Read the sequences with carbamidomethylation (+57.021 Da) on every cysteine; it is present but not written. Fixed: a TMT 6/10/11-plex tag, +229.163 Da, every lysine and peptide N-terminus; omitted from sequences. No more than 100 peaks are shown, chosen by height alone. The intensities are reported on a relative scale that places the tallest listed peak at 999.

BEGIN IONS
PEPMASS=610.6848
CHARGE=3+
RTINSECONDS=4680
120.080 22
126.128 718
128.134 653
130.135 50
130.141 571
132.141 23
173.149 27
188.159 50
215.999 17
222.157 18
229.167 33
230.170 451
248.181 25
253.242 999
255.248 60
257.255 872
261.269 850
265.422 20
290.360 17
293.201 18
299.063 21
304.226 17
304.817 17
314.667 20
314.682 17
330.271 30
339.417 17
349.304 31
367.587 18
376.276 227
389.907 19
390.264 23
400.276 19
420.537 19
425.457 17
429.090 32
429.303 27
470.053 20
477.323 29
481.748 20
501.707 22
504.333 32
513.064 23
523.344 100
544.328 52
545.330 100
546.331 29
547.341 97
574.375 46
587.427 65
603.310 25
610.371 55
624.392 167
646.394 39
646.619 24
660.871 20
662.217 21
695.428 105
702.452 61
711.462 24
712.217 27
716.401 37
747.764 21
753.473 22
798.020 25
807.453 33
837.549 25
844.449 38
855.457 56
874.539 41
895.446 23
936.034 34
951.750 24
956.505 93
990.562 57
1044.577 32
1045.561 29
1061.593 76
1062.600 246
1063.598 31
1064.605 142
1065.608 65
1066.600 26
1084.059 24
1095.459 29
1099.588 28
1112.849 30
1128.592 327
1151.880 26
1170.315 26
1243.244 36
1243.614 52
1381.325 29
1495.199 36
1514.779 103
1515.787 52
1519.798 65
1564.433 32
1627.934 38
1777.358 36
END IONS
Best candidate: KN(+0.98)TATCATFK (very high)
Modifications: deamidation on N2; Theoretical neutral mass: 1829.0326 Da; Error: +0.0 ppm; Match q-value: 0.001; Protein: Uncharacterized protein (MGAL_10B061575, A0A8B6EA84); Measured neutral mass: 1829.033 Da
Identified fragments:
- 376.28: y1
- 523.34: y2
- 624.39: y3
- 695.43: y4
- 855.46: y5
- 956.51: y6
- 1128.59: y8
- 1243.61: y9
- 587.43: b1
- 702.45: b2
- 874.54: b4
- 120.08: imm(F)
- 230.17: whole tag
- 126.13: tag reporter
- 128.13: tag reporter
- 130.14: tag reporter
- 130.14: tag reporter

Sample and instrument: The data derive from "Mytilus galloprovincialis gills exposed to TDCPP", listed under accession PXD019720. Organism: Mytilus galloprovincialis. Conditions of this sample: run type: fraction series; material: gills; mixed conditions: control, solvent control (acetone) and TDCPP 10 µg/L at 7 and 28 days; extract: high pH reversed-phase peptide fraction; fraction: fraction 6. Proteins were cut into peptides with trypsin. Mass spectrometer used: LTQ Orbitrap Elite.